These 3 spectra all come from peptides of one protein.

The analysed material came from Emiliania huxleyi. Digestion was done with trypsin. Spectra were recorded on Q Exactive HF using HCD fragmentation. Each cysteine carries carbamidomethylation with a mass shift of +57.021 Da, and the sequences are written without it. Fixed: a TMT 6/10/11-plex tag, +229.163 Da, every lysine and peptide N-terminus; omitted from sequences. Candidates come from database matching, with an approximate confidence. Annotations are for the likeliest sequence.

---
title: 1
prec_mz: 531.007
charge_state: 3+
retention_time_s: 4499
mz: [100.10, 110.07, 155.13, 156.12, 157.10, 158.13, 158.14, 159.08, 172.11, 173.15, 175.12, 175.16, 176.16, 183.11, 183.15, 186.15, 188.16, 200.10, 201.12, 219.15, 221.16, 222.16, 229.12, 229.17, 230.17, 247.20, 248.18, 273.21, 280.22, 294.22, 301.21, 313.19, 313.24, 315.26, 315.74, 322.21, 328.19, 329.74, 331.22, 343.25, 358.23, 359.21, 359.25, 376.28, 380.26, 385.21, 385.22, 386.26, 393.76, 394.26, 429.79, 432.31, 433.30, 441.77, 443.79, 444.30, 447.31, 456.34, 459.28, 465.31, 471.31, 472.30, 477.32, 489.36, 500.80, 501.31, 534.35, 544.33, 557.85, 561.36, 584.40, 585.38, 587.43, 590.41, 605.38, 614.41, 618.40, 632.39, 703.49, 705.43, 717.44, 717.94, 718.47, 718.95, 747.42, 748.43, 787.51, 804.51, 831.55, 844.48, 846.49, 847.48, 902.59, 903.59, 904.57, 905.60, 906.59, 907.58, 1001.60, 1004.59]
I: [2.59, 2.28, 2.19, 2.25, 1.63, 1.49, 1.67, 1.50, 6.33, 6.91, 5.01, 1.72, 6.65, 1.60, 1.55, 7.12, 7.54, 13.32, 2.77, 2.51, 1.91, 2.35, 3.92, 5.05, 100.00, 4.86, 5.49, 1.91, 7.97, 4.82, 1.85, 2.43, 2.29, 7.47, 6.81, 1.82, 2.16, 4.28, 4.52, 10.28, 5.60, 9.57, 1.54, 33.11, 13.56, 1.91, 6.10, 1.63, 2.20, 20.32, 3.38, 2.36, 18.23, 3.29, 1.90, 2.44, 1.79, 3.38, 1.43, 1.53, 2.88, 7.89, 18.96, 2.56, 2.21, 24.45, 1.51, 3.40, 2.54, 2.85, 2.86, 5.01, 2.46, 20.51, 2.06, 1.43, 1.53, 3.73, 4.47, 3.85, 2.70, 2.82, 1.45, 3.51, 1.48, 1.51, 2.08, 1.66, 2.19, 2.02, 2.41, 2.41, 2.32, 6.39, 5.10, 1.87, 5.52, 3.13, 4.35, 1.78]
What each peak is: 376.28 [y1]; 477.32 [y2]; 590.41 [y3]; 705.43 [y4]; 804.51 [y5]; 1004.59 [y7]; 587.43 [b1]; 294.22 [b1^2]; 329.74 [b2^2]; 787.51 [b3]; 394.26 [b3^2]; 443.79 [b4^2]; 1001.60 [b5]; 501.31 [b5^2]; 557.85 [b6^2]; 359.25 [y1-NH3]; 328.19 [int. VDL]; 230.17 [whole tag]
Putative peptide: KAEVDLTK (confident)

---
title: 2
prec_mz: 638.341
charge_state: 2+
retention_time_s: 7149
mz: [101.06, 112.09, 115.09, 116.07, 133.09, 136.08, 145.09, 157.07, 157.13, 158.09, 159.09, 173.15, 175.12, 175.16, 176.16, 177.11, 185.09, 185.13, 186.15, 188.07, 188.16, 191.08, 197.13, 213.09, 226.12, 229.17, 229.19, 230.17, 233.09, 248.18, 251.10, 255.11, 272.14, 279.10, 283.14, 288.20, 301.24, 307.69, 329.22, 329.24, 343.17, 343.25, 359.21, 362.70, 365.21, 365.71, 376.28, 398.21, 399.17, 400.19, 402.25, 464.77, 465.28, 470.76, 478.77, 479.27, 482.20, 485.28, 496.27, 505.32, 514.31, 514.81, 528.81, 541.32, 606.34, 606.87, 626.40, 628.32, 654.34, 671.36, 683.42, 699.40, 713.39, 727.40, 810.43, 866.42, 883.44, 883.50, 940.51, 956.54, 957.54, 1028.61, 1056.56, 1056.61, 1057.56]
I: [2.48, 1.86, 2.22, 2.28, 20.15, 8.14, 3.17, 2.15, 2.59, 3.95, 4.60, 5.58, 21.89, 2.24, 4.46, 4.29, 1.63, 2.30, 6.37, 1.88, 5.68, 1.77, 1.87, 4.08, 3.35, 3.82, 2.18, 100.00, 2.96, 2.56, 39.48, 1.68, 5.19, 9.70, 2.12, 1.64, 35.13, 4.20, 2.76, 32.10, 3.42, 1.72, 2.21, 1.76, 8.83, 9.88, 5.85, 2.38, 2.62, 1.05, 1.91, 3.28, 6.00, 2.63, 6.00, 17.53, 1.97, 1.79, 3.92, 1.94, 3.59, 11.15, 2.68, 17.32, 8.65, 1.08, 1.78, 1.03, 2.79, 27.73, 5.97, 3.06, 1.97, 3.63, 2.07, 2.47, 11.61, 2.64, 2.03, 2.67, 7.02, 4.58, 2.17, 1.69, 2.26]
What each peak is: 175.12 [y1]; 402.25 [y3]; 329.24 [b1]; 541.32 [b3]; 727.40 [b4]; 158.09 [y1-NH3]; 272.14 [y2-NH3]; 485.28 [y4-CH4SO]; 671.36 [y5-CH4SO]; 883.44 [y7-CH4SO]; 810.43 [b5-CH4SO]; 301.24 [a1]; 699.40 [a4]; 606.34 [prec-CH4SO^2]; 399.17 [int. PDW]; 112.09 [imm. R-NH3]; 159.09 [imm. W]; 230.17 [whole tag]
Putative peptide: VPDWM[+15.9949]LNR (probable)

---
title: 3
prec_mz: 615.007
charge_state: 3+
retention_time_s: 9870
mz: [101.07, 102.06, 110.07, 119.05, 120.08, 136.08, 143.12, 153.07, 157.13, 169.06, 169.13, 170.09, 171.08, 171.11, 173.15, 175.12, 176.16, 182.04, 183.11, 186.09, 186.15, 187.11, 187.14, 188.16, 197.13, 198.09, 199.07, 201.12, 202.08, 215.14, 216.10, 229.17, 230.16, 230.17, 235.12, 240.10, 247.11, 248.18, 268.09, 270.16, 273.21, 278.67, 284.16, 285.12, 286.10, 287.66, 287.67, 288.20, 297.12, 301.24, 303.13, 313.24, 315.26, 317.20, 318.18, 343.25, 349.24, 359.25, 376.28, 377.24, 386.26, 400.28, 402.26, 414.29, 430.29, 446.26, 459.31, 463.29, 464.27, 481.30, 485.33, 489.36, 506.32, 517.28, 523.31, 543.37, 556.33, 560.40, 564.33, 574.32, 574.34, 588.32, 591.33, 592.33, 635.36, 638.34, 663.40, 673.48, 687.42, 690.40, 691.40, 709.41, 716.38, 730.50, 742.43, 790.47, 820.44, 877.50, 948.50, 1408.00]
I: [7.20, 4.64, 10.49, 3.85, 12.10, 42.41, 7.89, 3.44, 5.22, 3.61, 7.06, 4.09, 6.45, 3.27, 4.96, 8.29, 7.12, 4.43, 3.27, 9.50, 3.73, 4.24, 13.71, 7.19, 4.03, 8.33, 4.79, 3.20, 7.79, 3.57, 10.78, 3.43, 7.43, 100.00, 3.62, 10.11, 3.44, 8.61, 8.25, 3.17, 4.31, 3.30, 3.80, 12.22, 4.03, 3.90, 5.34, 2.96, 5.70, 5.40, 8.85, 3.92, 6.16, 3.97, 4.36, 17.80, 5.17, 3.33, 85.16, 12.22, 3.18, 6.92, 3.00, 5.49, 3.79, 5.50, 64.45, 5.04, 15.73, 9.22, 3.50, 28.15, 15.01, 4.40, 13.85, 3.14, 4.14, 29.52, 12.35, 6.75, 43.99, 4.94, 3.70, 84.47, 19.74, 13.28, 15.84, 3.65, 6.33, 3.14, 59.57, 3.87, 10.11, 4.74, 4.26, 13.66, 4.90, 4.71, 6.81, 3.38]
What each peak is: 376.28 [y1]; 523.31 [y2]; 638.34 [y3]; 377.24 [b1]; 464.27 [b2]; 592.33 [b3]; 691.40 [b4]; 790.47 [b5]; 877.50 [b6]; 359.25 [y1-NH3]; 459.31 [y2-CH4SO]; 574.34 [y3-CH4SO]; 687.42 [y4-CH4SO]; 948.50 [y6-H2O]; 446.26 [b2-H2O]; 574.32 [b3-H2O]; 349.24 [a1]; 564.33 [a3]; 663.40 [a4]; 285.12 [int. SNT-H2O]; 303.13 [int. SNT]; 101.07 [imm. Q]; 120.08 [imm. F]; 230.17 [whole tag]
Putative peptide: FSQVVSNTLDM[+15.9949]K (confident)

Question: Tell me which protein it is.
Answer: 40S ribosomal protein S18 (EMIHUDRAFT_438587, R1CYX9).

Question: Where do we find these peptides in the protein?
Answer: KAEVDLTK (49-56), VPDWMLNR (81-88), FSQVVSNTLDMK (97-108).

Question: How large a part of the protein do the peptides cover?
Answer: covered=28; length=155 residues; coverage=18%